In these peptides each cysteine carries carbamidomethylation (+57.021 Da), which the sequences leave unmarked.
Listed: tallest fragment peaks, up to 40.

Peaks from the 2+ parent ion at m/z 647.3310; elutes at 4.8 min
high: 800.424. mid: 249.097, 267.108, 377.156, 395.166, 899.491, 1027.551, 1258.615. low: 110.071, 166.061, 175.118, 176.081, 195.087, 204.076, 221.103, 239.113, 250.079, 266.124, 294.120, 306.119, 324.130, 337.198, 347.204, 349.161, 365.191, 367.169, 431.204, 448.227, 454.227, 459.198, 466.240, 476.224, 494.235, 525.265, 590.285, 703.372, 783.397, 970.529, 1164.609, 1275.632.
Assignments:
* 175.118 = y1 +R
* 347.204 = y3 +AT
* 590.285 = y5 +NE
* 703.372 = y6 +L
* 800.424 = y7 +P
* 899.491 = y8 +V
* 970.529 = y9 +A
* 1027.551 = y10 +G
* 1164.609 = y11 +H
* 267.108 = b2 +EH
* 324.130 = b3 +G
* 395.166 = b4 +A
* 494.235 = b5 +V
* 783.397 = y7-NH3
* 249.097 = b2-H2O
* 306.119 = b3-H2O
* 377.156 = b4-H2O
* 476.224 = b5-H2O
* 239.113 = a2
* 367.169 = a4
* 466.240 = a5
* 195.087 = internal HG
* 266.124 = internal HGA
* 365.191 = internal HGAV
* 454.227 = internal PLNE
* 525.265 = internal PLNEA
* 110.071 = immonium H
Likeliest peptide: EHGAVPLNEATR
How sure: high, 99%
Molecular formula: C54H88N18O19
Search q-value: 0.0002

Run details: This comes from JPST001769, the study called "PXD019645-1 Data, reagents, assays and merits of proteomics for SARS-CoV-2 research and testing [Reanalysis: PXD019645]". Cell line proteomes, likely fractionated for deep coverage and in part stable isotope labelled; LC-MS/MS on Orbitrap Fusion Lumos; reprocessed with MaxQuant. Protein cleavage by trypsin. The experiment used Orbitrap Fusion Lumos as its mass spectrometer.